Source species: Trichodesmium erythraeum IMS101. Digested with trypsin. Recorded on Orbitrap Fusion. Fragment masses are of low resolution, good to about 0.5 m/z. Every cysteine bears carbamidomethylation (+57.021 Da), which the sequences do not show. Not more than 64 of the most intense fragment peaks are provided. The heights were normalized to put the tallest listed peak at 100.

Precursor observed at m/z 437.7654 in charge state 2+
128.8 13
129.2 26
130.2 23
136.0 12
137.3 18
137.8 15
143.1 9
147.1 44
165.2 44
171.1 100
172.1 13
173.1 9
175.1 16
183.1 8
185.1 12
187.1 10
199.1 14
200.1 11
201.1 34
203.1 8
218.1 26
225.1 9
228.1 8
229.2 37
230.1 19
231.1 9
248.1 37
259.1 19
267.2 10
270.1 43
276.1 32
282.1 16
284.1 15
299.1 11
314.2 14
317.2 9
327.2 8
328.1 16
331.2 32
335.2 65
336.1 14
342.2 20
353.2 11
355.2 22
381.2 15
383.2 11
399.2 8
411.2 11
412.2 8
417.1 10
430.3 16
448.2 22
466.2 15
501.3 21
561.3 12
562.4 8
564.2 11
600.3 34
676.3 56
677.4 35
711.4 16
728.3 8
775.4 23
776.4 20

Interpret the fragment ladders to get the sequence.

Precursor m/z 437.7654, charge 2+, neutral mass 873.516 Da.

y ions: C-terminus first, starting mass water plus a proton (19.018):
y1 147.1: +128.1 = K/Q
y2 248.1: +101.0 = T
y3 335.2: +87.1 = S
y4 448.2: +113.0 = L/I
y5 561.3: +113.1 = L/I
y6 676.3: +115.0 = D
y7 775.4: +99.1 = V
Gap between the last y ion and the whole peptide (MH+): 99.1 = V

b ions: N-terminus first, starting mass one proton (1.007):
b2 199.1: +198.1 = maybe P + T, or V + V; order not shown
b3 314.2: +115.1 = D
b? 728.3: +414.1 = a gap, not read here
MH+ - H2O - last b ion: 128.2 = K/Q

Result: VVDLLSTK, 873.517 Da (calculated). The ladders do not distinguish L from I or K from Q.

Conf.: 99%
Identified fragments:
y1 147.1
a2 171.1
b2 199.1
y2 248.1
b3 314.2
y3-18 317.2
y3 335.2
a4 399.2
y4-18 430.3
y4 448.2
y5 561.3
y6 676.3
b7 728.3
y7 775.4